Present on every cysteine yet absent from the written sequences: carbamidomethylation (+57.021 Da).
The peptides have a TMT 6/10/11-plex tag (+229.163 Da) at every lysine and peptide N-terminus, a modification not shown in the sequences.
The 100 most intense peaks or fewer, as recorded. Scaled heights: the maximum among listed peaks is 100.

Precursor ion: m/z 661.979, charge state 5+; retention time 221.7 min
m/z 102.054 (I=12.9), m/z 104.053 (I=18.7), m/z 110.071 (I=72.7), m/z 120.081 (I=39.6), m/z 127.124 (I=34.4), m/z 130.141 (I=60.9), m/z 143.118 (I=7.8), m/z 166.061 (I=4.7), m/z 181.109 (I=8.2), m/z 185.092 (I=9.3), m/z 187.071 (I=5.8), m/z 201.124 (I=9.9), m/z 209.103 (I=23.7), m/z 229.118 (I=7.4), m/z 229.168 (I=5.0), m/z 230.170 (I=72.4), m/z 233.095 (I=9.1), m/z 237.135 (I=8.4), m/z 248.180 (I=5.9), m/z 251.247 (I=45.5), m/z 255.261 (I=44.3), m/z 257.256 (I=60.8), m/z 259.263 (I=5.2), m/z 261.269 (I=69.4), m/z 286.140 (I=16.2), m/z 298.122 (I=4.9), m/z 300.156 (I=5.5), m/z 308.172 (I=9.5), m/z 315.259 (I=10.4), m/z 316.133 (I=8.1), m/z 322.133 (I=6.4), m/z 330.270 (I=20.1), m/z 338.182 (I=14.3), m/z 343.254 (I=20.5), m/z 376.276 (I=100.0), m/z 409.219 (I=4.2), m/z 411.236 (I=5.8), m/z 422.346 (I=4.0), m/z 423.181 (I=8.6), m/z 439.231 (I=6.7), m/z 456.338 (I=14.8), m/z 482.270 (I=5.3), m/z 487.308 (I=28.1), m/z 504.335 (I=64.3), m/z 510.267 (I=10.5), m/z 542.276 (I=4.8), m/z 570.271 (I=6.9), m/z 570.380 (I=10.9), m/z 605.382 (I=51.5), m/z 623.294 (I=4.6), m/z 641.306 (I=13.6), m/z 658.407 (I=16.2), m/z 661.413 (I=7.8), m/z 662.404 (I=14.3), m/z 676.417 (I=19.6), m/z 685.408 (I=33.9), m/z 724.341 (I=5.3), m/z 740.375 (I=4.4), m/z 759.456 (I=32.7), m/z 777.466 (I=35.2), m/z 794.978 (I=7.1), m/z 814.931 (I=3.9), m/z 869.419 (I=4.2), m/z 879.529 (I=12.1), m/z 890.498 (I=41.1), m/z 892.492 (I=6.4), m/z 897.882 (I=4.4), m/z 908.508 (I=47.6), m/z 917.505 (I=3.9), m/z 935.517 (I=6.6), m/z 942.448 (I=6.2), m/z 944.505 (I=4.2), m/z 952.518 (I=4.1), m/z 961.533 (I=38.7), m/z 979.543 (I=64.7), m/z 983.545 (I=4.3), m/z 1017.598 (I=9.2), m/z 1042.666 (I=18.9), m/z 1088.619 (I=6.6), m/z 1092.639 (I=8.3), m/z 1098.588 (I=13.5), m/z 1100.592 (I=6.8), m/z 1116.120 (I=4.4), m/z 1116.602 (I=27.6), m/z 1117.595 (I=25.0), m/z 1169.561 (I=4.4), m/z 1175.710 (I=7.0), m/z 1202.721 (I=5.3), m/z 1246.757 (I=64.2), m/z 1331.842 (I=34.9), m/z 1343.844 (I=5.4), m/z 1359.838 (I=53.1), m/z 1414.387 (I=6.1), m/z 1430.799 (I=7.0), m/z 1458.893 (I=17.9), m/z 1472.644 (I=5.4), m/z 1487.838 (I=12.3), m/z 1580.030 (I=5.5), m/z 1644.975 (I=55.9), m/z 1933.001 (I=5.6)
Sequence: IINDKFGIVEGLMTTVHAMTATQK
Reliability: very strong, 99%
Modifications: only the fixed ones | Elemental formula: C139[13C]12H252N33[15N]3O41S2 | Calculated mass: 3304.8496 Da | Explained intensity: 70% | Backbone bonds with an ion: 17 of 23 | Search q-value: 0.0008 | Precursor neutral mass: 3304.859 Da
Ions assigned: 376.276 y1, 504.335 y2, 605.382 y3, 676.417 y4, 777.466 y5, 908.508 y6, 979.543 y7, 1116.602 y8, 343.254 b1, 456.338 b2, 570.380 b3, 685.408 b4, 1042.666 b5, 1246.757 b7, 1359.838 b8, 1644.975 b11, 879.529 b12++, 487.308 y2-NH3, 658.407 y4-H2O, 759.456 y5-H2O, 890.498 y6-H2O, 961.533 y7-H2O, 1098.588 y8-H2O, 315.259 a1, 1331.842 a8, 181.109 int(HA-CO), 187.071 int(EG), 201.124 int(TV), 209.103 int(HA), 229.118 int(VE), 233.095 int(MT), 237.135 int(VH), 286.140 int(VEG), 300.156 int(EGL), 308.172 int(VHA), 338.182 int(TVH), 409.219 int(TVHA), 439.231 int(TTVH), 102.054 imm. E, 104.053 imm. M, 110.071 imm. H, 120.081 imm. F, 230.170 cleaved tag, 127.124 reporter ion, 130.141 reporter ion

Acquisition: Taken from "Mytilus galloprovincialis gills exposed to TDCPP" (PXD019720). Sample origin: Mytilus galloprovincialis. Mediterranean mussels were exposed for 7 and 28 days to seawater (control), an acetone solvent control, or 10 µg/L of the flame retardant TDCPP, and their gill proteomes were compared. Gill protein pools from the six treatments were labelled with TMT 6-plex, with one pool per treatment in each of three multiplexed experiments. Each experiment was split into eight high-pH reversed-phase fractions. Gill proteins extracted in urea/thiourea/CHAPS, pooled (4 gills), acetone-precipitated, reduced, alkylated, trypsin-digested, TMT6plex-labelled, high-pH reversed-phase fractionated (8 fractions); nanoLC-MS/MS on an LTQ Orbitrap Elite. Experimental condition: run type: fraction series; material: gills; mixed conditions: control, solvent control (acetone) and TDCPP 10 µg/L at 7 and 28 days; extract: high pH reversed-phase peptide fraction; fraction: fraction 8. The digest was prepared with trypsin. Instrument = LTQ Orbitrap Elite.